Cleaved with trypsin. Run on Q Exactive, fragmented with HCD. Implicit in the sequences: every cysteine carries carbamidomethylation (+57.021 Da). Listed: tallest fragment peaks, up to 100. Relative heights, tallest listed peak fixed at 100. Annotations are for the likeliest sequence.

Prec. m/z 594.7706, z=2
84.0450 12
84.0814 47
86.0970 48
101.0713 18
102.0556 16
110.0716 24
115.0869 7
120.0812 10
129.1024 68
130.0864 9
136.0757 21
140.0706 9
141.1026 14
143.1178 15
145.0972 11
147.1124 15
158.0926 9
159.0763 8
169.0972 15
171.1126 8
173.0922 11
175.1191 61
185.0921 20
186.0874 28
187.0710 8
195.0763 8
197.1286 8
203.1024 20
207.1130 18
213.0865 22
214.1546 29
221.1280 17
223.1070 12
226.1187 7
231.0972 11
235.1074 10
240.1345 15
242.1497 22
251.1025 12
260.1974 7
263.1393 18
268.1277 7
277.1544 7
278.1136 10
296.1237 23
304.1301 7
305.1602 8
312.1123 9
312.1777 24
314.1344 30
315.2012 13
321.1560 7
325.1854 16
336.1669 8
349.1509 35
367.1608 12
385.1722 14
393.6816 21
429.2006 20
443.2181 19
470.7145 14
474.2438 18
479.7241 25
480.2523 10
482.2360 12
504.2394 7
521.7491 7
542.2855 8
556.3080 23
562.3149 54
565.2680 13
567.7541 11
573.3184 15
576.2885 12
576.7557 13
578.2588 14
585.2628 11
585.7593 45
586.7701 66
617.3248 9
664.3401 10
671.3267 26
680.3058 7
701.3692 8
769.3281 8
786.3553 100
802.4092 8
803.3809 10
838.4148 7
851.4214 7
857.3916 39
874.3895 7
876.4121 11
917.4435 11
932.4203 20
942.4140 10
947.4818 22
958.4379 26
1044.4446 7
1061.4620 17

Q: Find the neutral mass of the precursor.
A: The expression (m/z − 1.00728) × 2 evaluates to 1187.527 Da.

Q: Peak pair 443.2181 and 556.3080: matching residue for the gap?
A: The spacing comes out at 113.0899. That corresponds to leucine or isoleucine (L/I), residue mass 113.0841.

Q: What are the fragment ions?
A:
84.0450  imm. E-H2O
86.0970  imm. L/I
102.0556  a(1)+
110.0716  imm. H
158.0926  y(1)-NH3+
175.1191  y(1)+
203.1024  a(2)+
213.0865  b(2)-H2O+
231.0972  b(2)+
312.1777  y(2)+
314.1344  b(3)-H2O+
336.1669  y(5)++
385.1722  b(4)-H2O+
393.6816  y(6)++
429.2006  y(7)++
443.2181  y(3)+
470.7145  y(8)-H2O++
479.7241  y(8)++
556.3080  y(4)+
585.7593  parent-H2O++
671.3267  y(5)+
769.3281  y(6)-NH3+
786.3553  y(6)+
857.3916  y(7)+
958.4379  y(8)+

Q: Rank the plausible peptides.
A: ETTAN[+0.9840]DLMHR, near certain

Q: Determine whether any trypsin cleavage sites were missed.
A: None present.

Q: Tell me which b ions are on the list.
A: b2.